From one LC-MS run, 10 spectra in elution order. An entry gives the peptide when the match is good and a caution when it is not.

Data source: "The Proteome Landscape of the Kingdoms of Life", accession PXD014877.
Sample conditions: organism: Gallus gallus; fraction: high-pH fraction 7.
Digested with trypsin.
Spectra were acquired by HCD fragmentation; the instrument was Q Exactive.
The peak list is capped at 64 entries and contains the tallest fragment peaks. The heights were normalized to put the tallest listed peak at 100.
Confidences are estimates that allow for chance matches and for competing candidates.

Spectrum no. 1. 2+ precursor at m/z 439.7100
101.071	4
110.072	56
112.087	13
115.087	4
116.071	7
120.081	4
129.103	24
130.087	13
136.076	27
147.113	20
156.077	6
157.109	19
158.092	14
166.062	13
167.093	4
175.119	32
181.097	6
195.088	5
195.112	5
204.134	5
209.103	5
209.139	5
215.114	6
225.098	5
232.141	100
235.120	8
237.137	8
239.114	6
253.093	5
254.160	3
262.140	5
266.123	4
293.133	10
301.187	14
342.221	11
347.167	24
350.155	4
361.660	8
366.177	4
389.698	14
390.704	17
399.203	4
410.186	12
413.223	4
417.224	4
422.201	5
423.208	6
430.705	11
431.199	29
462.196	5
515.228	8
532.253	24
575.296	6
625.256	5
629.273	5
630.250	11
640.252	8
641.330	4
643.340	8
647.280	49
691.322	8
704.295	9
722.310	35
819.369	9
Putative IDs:
#1 RPYDDGR - 99%
Elemental formula: C36H55N13O13; Mass error: +1.4 ppm; Intensity explained: 55%; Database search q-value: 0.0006
Fragment annotation: 175.119 [y1+] | 232.141 [y2+] | 347.167 [y3+] | 462.196 [y4+] | 625.256 [y5+] | 722.310 [y6+] | 361.660 [y6++] | 254.160 [b2+] | 417.224 [b3+] | 532.253 [b4+] | 647.280 [b5+] | 704.295 [b6+] | 157.109 [y1-H2O+] | 158.092 [y1-NH3+] | 215.114 [y2-NH3+] | 237.137 [b2-NH3+] | 515.228 [b4-NH3+] | 629.273 [b5-H2O+] | 630.250 [b5-NH3+] | 430.705 [precursor-H2O++] | 431.199 [precursor-NH3++] | 112.087 [immonium R-NH3] | 136.076 [immonium Y]

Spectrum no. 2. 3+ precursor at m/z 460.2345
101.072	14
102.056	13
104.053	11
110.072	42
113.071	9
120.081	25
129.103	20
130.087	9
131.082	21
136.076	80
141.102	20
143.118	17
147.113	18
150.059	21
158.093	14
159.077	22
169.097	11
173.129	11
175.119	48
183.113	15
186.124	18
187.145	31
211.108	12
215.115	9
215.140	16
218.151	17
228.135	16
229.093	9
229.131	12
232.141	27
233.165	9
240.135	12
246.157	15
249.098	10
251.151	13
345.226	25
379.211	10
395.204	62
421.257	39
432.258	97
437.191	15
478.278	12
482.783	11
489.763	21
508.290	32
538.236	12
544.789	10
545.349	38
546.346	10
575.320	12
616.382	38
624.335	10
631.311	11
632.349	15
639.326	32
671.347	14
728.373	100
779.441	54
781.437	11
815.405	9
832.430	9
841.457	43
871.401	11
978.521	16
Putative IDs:
#1 TGNQHLGYLYGR - 99%
Elemental formula: C61H91N19O18; Mass error: +2.0 ppm; Intensity explained: 46%; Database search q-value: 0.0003; Source protein: Nuclear protein localization protein 4 homolog (NPLOC4, A0A8V1ADC7)
Fragment annotation: 175.119 [y1+] | 232.141 [y2+] | 395.204 [y3+] | 508.290 [y4+] | 671.347 [y5+] | 728.373 [y6+] | 841.457 [y7+] | 978.521 [y8+] | 489.763 [y8++] | 639.326 [y11++] | 159.077 [b2+] | 538.236 [b5+] | 871.401 [b8+] | 158.093 [y1-NH3+] | 215.115 [y2-NH3+] | 131.082 [a2+] | 251.151 [internal-HL] | 379.211 [internal-QHL] | 437.191 [internal-GNQH] | 101.072 [immonium Q] | 110.072 [immonium H] | 136.076 [immonium Y]

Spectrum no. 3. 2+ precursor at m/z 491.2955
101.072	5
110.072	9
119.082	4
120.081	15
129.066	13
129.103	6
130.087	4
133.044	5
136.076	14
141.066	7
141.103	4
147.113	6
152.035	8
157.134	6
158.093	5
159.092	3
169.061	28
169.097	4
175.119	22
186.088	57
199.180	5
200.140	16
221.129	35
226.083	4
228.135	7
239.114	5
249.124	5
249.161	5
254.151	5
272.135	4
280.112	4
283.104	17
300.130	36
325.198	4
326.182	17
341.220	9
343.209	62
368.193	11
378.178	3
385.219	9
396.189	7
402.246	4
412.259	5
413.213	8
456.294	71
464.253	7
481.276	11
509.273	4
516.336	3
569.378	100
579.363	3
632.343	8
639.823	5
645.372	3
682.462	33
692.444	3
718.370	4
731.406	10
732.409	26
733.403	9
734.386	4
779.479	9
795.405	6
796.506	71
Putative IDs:
#1 GQNLLLPAR - 99%
Elemental formula: C43H76N14O12; Mass error: -0.3 ppm; Intensity explained: 68%; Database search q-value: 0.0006; Source protein: Kinetochore associated 1 (KNTC1, A0A8V1A857)
Fragment annotation: 175.119 [y1+] | 343.209 [y3+] | 456.294 [y4+] | 569.378 [y5+] | 682.462 [y6+] | 796.506 [y7+] | 186.088 [b2+] | 300.130 [b3+] | 413.213 [b4+] | 325.198 [y3-H2O+] | 326.182 [y3-NH3+] | 779.479 [y7-NH3+] | 169.061 [b2-NH3+] | 283.104 [b3-NH3+] | 396.189 [b4-NH3+] | 509.273 [b5-NH3+] | 158.093 [a2+] | 272.135 [a3+] | 385.219 [a4+] | 141.103 [internal-PA-CO] | 169.097 [internal-PA] | 200.140 [internal-NL-CO] | 228.135 [internal-NL] | 341.220 [internal-NLL] | 101.072 [immonium Q]

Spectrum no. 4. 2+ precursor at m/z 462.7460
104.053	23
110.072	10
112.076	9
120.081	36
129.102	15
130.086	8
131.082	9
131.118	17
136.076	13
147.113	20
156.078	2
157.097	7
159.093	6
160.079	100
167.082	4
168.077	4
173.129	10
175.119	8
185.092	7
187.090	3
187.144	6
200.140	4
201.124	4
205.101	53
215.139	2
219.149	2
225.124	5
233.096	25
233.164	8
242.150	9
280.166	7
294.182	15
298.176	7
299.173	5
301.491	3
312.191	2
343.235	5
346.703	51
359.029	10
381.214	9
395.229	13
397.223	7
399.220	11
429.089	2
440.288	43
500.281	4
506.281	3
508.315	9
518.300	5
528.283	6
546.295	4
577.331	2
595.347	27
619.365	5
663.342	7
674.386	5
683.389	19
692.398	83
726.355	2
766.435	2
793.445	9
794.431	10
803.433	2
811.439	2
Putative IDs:
#1 MTPSLTFK - 99%
Elemental formula: C42H69N9O12S; Mass error: -1.3 ppm; Intensity explained: 55%; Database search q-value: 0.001; Source protein: Neurofibromin (NF1, A0A8V1ADH8)
Fragment annotation: 147.113 [y1+] | 294.182 [y2+] | 395.229 [y3+] | 508.315 [y4+] | 595.347 [y5+] | 298.176 [y5++] | 692.398 [y6+] | 346.703 [y6++] | 793.445 [y7+] | 397.223 [y7++] | 233.096 [b2+] | 129.102 [y1-H2O+] | 130.086 [y1-NH3+] | 577.331 [y5-H2O+] | 674.386 [y6-H2O+] | 205.101 [a2+] | 157.097 [internal-PS-CO] | 167.082 [internal-PS-H2O] | 173.129 [internal-SL-CO] | 185.092 [internal-PS] | 187.144 [internal-LT-CO] | 201.124 [internal-SL] | 215.139 [internal-LT] | 546.295 [internal-PSLTF] | 104.053 [immonium M] | 120.081 [immonium F]

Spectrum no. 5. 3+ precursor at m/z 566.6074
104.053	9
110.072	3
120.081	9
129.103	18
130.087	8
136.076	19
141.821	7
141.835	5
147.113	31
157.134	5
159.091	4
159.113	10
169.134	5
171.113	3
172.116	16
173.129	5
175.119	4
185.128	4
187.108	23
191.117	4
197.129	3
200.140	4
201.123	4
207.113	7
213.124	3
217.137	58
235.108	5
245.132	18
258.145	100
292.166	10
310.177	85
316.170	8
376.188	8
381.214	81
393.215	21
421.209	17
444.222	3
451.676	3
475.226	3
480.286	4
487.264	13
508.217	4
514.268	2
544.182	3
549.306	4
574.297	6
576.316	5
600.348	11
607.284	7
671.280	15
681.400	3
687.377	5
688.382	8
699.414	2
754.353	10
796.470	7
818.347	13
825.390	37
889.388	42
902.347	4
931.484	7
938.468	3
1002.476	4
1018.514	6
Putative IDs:
#1 GM(ox)HSDPFNPVLPTNR - 90%
Elemental formula: C73H112N22O23S; Mass error: +0.7 ppm; Intensity explained: 9%; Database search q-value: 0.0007; Source protein: RNA polymerase II-associated protein 3 (RPAP3, Q5ZKQ3)
Fragment annotation: 175.119 [y1+] | 487.264 [y4+] | 600.348 [y5+] | 699.414 [y6+] | 796.470 [y7+] | 544.182 [b5+] | 902.347 [b8+] | 451.676 [b8++] | 292.166 [y5-NH3++] | 681.400 [y6-H2O+] | 104.053 [immonium M] | 110.072 [immonium H] | 120.081 [immonium F]

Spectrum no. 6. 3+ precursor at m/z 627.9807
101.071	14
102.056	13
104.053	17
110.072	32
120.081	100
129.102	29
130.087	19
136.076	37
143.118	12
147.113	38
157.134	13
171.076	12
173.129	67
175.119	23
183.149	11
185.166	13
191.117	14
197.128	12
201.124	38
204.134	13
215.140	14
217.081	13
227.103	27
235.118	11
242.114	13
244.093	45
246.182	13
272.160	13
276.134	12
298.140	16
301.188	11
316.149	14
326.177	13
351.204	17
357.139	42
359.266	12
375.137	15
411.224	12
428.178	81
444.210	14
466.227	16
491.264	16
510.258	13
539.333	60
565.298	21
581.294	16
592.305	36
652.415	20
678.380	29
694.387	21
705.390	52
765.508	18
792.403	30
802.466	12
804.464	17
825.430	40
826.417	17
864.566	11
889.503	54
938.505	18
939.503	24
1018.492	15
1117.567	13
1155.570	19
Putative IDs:
#1 SINEMMSSISDQTVIVK - 90%
Elemental formula: C78H136N20O29S2; Mass error: -1.1 ppm; Intensity explained: 23%; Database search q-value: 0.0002; Source protein: Dedicator of cytokinesis 1 (DOCK1, A0A8V0X6K0)
Fragment annotation: 147.113 [y1+] | 246.182 [y2+] | 359.266 [y3+] | 802.466 [y7+] | 889.503 [y8+] | 201.124 [b2+] | 444.210 [b4+] | 129.102 [y1-H2O+] | 130.087 [y1-NH3+] | 298.140 [b3-NH3+] | 173.129 [a2+] | 101.071 [immonium Q] | 102.056 [immonium E] | 104.053 [immonium M]
Probable second peptide in the scan: ESVLMLASFEK, 2+, precursor 627.32. Ions: 217.081 [b2+] | 316.149 [b3+] | 510.258 [y4+] | 581.294 [y5+] | 938.505 [y8+]

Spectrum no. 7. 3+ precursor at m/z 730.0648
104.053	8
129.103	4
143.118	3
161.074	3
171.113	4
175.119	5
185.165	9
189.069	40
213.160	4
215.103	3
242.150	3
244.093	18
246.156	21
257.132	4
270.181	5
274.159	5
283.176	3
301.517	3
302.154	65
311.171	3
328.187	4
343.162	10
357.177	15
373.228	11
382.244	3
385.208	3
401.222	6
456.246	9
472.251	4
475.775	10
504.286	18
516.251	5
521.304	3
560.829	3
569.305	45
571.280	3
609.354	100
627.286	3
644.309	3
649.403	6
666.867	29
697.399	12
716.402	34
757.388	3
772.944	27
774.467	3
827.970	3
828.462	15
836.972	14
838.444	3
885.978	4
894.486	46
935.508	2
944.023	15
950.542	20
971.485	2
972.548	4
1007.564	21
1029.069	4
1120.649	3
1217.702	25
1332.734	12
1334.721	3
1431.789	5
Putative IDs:
#1 MGLVDQLVDPLGPGVKPPEAR - 99%
Elemental formula: C97H162N26O29S; Mass error: +0.2 ppm; Intensity explained: 95%; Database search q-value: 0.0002
Fragment annotation: 175.119 [y1+] | 246.156 [y2+] | 472.251 [y4+] | 569.305 [y5+] | 697.399 [y6+] | 950.542 [y9+] | 475.775 [y9++] | 1007.564 [y10+] | 504.286 [y10++] | 1120.649 [y11+] | 560.829 [y11++] | 1217.702 [y12+] | 609.354 [y12++] | 1332.734 [y13+] | 666.867 [y13++] | 1431.789 [y14+] | 716.402 [y14++] | 772.944 [y15++] | 836.972 [y16++] | 894.486 [y17++] | 944.023 [y18++] | 1029.069 [y20++] | 189.069 [b2+] | 302.154 [b3+] | 401.222 [b4+] | 516.251 [b5+] | 644.309 [b6+] | 757.388 [b7+] | 971.485 [b9+] | 827.970 [y16-H2O++] | 828.462 [y16-NH3++] | 885.978 [y17-NH3++] | 935.508 [y18-NH3++] | 627.286 [b6-NH3+] | 838.444 [b8-H2O+] | 161.074 [a2+] | 274.159 [a3+] | 373.228 [a4+] | 143.118 [internal-GL-CO] | 171.113 [internal-GL] | 185.165 [internal-LV-CO] | 213.160 [internal-LV] | 215.103 [internal-VD] | 242.150 [internal-QL] | 244.093 [internal-DQ] | 270.181 [internal-GLV] | 311.171 [internal-GPGV] | 328.187 [internal-LVD] | 343.162 [internal-VDQ] | 357.177 [internal-DQL] | 382.244 [internal-PGVK] | 385.208 [internal-GLVD] | 456.246 [internal-LVDQ] | 104.053 [immonium M]

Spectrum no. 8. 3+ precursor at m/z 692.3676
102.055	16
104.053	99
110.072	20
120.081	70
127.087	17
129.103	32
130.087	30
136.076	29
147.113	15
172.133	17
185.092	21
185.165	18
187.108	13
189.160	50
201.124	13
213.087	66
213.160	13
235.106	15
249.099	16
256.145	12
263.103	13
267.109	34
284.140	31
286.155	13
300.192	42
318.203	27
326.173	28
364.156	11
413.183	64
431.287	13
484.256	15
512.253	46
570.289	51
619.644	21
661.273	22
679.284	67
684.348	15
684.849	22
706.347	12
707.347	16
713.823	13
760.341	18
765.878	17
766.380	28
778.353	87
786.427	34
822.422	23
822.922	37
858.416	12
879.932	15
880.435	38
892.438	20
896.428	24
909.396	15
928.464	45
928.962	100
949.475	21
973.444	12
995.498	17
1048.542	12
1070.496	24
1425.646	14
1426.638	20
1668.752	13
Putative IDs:
#1 VLSLEANITELSSQLNESK - 60%
Fragment annotation: 147.113 [y1+] | 892.438 [y8+] | 213.160 [b2+] | 300.192 [b3+] | 129.103 [y1-H2O+] | 130.087 [y1-NH3+] | 822.922 [y15-H2O++] | 879.932 [y16-NH3++] | 185.165 [a2+] | 102.055 [immonium E]

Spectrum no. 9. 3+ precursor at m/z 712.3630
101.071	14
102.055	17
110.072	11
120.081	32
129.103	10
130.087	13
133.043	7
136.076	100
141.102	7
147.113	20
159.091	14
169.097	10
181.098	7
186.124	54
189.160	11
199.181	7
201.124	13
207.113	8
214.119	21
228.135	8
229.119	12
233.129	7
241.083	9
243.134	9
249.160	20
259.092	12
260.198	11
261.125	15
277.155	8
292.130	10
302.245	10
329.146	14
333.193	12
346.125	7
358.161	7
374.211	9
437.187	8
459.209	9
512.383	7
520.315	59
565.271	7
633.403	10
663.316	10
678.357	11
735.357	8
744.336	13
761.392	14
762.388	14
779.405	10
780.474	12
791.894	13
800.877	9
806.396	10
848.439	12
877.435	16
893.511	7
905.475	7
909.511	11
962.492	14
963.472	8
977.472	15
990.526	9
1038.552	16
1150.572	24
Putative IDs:
#1 YSEELLAYQEEFLPYIK - 90%
Elemental formula: C102H147N19O31; Mass error: +7.5 ppm; Intensity explained: 40%; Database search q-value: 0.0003; Source protein: Transferrin receptor protein 1 (TFRC, Q90997)
Fragment annotation: 147.113 [y1+] | 260.198 [y2+] | 520.315 [y4+] | 633.403 [y5+] | 780.474 [y6+] | 909.511 [y7+] | 1038.552 [y8+] | 735.357 [b6+] | 806.396 [b7+] | 129.103 [y1-H2O+] | 130.087 [y1-NH3+] | 346.125 [internal-SEE] | 374.211 [internal-LPY] | 459.209 [internal-SEEL] | 101.071 [immonium Q] | 102.055 [immonium E] | 120.081 [immonium F] | 136.076 [immonium Y]

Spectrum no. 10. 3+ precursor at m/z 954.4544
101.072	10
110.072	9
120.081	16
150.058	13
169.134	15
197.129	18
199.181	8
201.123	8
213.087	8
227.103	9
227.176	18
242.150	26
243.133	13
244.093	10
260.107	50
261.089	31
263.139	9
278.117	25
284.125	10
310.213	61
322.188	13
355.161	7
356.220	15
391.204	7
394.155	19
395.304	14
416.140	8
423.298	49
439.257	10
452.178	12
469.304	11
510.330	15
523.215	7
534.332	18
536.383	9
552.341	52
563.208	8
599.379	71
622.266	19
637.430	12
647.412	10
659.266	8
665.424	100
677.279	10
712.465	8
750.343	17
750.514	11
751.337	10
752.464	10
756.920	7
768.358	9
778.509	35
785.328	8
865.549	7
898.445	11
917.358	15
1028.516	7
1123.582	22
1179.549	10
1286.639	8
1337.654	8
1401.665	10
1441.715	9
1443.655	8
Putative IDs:
#1 EGPEGANLFIYHLPQEFGDQDILQM - 45%
#2 EGPEGANLFIYHLPQEFGDQDLLQM - 45%
Mass alone cannot separate the I and L versions.
Fragment annotation under the best match: 150.058 [y1+] | 278.117 [y2+] | 391.204 [y3+] | 284.125 [b3+] | 768.358 [b8+] | 1028.516 [b10+] | 1441.715 [b13+] | 898.445 [b16++] | 1179.549 [b21++] | 260.107 [y2-H2O+] | 261.089 [y2-NH3+] | 452.178 [b5-H2O+] | 523.215 [b6-H2O+] | 750.343 [b8-H2O+] | 751.337 [b8-NH3+] | 101.072 [immonium Q] | 110.072 [immonium H] | 120.081 [immonium F]